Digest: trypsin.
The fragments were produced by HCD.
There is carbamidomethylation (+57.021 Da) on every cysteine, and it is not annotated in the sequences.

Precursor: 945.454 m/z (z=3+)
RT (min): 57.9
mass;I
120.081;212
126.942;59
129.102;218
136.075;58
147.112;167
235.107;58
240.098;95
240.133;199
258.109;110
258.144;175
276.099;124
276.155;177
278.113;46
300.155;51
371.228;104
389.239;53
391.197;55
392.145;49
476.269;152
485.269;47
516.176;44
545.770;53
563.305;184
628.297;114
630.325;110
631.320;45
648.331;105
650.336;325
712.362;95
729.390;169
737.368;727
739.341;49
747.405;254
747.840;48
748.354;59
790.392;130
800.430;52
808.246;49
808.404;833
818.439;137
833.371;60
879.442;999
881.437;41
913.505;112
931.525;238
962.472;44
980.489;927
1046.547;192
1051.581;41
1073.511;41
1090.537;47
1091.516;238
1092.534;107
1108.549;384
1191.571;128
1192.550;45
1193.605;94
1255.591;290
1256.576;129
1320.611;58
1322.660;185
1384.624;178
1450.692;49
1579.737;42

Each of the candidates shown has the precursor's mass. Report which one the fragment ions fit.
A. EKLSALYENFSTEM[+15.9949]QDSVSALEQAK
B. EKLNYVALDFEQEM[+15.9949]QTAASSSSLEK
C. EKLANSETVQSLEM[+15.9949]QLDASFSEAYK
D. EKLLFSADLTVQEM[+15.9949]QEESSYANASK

B; EKLNYVALDFEQEM[+15.9949]QTAASSSSLEK. Matched ions (b and y): 3 for A, 25 for B, 3 for C and 4 for D.

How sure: very strong
Fragment ions: y9 = 879.442, y10 = 980.489, y8 = 808.404, y7 = 737.368, y11 = 1108.549, y6 = 650.336, y12 = 1255.591, b6 = 747.405, b8 = 931.525, y11-NH3 = 1091.516, y1-H2O = 129.102, Imm-F = 120.081, b2-H2O = 240.133, b9 = 1046.547, b11 = 1322.660, y5 = 563.305, y13 = 1384.624, y2 = 276.155, b2 = 258.144, b6-H2O = 729.390, y1 = 147.112, y4 = 476.269, b7 = 818.439, b13++ = 790.392, int. M[+15.9949]Q = 276.099, y12++ = 628.297, b8-H2O = 913.505, int. EQ = 258.109, b5-H2O = 630.325, b5 = 648.331, b3 = 371.228, int. EQ-H2O = 240.098, b10 = 1193.605, Imm-Y = 136.075, int. LNY = 391.197, y3 = 389.239, y11-H2O++ = 545.770, b7-H2O = 800.430, int. ALD = 300.155, int. DFE = 392.145, y14-H2O++ = 747.840, b4 = 485.269, y11-H2O = 1090.537, int. NY = 278.113, y10-H2O = 962.472